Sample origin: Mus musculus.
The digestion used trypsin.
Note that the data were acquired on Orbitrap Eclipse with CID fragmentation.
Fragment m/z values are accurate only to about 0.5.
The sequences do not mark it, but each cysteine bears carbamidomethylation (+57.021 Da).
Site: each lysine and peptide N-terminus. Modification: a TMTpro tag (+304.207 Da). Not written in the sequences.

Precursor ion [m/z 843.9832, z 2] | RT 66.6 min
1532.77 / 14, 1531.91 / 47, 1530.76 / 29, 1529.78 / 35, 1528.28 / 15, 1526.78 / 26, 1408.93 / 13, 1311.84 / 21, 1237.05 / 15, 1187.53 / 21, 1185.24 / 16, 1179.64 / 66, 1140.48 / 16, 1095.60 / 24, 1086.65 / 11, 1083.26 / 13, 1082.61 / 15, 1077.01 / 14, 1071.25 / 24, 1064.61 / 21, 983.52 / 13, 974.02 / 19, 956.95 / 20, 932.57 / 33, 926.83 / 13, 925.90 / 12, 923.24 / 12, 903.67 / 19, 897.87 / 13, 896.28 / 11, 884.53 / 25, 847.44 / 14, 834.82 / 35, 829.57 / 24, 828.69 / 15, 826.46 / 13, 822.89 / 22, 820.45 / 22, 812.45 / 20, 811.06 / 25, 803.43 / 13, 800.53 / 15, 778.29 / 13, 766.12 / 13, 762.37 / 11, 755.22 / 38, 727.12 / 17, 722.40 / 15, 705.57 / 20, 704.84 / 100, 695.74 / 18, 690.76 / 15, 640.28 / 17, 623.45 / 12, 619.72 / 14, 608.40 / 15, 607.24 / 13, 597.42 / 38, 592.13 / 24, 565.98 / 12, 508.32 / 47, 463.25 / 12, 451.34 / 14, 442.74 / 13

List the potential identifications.
ASEYPLVDGK
Posterior probability: 99%

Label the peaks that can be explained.
1179.64 is b8+; 508.32 is y2+; 755.22 is b4+; 834.82 is precursor-H2O++; 932.57 is y6+; 1095.60 is y7+; 1064.61 is b7+; 1311.84 is y9+; 722.40 is y4+; 451.34 is y1+; 623.45 is y3+; 463.25 is b2+

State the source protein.
Hydroxymethylglutaryl-CoA synthase, mitochondrial (Hmgcs2, P54869), residues 247 to 256.